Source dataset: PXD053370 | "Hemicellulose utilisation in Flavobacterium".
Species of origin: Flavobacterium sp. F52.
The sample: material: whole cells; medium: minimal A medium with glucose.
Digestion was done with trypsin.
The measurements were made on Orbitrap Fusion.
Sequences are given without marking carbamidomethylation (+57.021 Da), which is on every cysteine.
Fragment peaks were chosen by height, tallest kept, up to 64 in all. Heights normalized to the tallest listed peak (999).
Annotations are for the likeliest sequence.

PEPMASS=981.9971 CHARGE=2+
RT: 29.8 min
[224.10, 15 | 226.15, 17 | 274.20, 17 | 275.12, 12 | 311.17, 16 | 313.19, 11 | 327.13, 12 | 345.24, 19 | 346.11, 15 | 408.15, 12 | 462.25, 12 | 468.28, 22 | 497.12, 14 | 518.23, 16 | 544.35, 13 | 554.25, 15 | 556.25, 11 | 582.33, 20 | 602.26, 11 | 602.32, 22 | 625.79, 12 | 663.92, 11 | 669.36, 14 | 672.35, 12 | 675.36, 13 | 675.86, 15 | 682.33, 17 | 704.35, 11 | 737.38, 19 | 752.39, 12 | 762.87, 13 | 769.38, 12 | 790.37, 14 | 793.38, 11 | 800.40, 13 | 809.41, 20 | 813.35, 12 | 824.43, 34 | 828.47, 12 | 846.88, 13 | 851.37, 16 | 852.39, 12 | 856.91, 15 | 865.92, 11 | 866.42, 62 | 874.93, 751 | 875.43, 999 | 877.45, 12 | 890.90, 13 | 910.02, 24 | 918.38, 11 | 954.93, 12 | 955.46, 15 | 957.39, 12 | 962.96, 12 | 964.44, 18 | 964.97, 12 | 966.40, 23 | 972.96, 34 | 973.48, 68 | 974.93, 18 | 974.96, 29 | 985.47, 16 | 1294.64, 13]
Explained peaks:
m/z 824.43: y7
m/z 1294.64: y11
m/z 874.93: y16++
m/z 468.28: b5
m/z 582.33: b6
m/z 669.36: b7
m/z 682.33: y12-H2O++
m/z 865.92: y16-H2O++
m/z 866.42: y16-NH3++
m/z 973.48: precursor-NH3++
m/z 875.43: y16++ iso1
Rank 1: TLPGVNSNNELSTQYAVR
Reliability: very likely, 90%
Competing matches: n/a
Formula: C83H135N25O30 | Monoisotopic mass: 1961.9807 Da | Precursor error: -0.5 ppm | Cleavages seen: 5 of 17 | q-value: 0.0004 | Order taken from the database: T1-L2, P3-V5, N8-L11, S12-R18